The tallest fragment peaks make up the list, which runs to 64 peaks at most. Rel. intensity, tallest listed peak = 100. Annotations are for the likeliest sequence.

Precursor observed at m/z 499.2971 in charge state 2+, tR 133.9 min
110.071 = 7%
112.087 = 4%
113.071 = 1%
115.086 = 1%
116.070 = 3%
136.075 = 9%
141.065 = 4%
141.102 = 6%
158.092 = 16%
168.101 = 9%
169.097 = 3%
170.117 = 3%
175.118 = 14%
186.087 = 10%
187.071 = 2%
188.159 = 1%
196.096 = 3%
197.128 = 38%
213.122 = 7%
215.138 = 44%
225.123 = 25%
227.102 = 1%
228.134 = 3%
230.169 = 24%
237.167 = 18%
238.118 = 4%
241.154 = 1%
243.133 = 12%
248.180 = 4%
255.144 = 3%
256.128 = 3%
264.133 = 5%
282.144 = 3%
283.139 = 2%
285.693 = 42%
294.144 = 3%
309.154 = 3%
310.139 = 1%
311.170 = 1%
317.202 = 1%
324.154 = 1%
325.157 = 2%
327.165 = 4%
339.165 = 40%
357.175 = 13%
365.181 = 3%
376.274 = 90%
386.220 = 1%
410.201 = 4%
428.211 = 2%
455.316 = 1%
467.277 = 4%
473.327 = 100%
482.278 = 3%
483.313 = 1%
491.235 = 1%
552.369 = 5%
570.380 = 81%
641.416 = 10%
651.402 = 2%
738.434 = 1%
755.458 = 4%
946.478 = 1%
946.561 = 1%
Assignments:
| m/z | ion |
|---|---|
| 376.274 | y1 |
| 473.327 | y2 |
| 570.380 | y3 |
| 641.416 | y4 |
| 755.458 | y5 |
| 243.133 | b2 |
| 357.175 | b3 |
| 428.211 | b4 |
| 455.316 | y2-H2O |
| 552.369 | y3-H2O |
| 738.434 | y5-NH3 |
| 225.123 | b2-H2O |
| 339.165 | b3-H2O |
| 410.201 | b4-H2O |
| 215.138 | a2 |
| 141.102 | int(AP-CO) |
| 158.092 | int(NA-CO) |
| 169.097 | int(AP) |
| 186.087 | int(NA) |
| 228.134 | int(IN) |
| 283.139 | int(NAP) |
| 230.169 | cleaved tag |
Call: EINAPPK(tmt)
Confidence in the match: very strong
Alternatives: none found
Mods: a TMT 6/10/11-plex tag on K7; Elemental formula: C42[13C]4H77N10[15N]O13; Cleavages seen: 5 of 6; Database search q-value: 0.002; From protein: Dynein-1-beta heavy chain, flagellar inner arm I1 complex (DHC10, Q9MBF8); Residues: 4406-4412; Precursor neutral mass: 996.580 Da

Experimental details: Source organism: Chlamydomonas reinhardtii. Conditions of this sample: method: TMT 6-plex, Q Exactive Plus. Protease used: trypsin. The spectra were recorded with HCD fragmentation.